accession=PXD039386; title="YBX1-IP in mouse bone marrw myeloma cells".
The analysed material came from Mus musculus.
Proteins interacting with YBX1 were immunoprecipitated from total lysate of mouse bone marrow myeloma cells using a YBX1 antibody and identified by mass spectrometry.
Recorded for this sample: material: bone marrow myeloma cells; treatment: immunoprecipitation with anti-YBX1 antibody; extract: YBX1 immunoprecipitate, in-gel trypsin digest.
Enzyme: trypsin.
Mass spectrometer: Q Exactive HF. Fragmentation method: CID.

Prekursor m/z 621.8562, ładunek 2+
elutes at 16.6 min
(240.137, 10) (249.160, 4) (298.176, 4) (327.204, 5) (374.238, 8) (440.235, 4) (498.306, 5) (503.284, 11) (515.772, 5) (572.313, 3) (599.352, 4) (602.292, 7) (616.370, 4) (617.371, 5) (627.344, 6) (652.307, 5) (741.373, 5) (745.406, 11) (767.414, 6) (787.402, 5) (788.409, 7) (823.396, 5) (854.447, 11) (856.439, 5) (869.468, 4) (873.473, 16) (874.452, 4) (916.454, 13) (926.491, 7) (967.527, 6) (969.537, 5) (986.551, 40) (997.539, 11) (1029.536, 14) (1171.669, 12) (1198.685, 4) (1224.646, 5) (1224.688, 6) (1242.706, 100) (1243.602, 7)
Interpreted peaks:
- y4, 374.238
- y5, 503.284
- y6, 616.370
- y7, 745.406
- y8, 873.473
- y9, 986.551
- y10, 1171.669
- b4, 498.306
- b5, 627.344
- b7, 869.468
- b8, 926.491
- b9, 997.539
- y8-NH3, 856.439
- y9-NH3, 969.537
- b2-NH3, 240.137
- a5, 599.352
- prec, 1242.706
Possible sequences:
- AK(cam)LQELEGAVK	80%
- (cam)-AKLQELEGAVK	10%
Organism: Mus musculus